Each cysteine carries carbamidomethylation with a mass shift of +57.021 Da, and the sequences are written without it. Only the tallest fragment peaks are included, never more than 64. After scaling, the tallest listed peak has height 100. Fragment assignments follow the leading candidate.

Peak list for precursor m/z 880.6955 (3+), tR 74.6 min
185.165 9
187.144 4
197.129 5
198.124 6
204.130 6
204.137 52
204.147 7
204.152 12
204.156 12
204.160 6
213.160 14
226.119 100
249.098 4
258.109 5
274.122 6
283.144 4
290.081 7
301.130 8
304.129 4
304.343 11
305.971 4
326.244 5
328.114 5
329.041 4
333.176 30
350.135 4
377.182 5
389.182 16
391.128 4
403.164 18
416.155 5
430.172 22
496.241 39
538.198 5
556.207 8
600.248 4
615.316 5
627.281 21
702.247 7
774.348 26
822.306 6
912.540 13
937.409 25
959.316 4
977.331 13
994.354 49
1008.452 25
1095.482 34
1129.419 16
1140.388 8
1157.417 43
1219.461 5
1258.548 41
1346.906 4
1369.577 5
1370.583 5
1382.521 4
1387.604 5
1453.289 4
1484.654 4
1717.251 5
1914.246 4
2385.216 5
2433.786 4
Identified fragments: none made
Best candidate: unidentified
Observed mass: 2639.065 Da

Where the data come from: The proteins had been digested by trypsin. MS used: Q Exactive.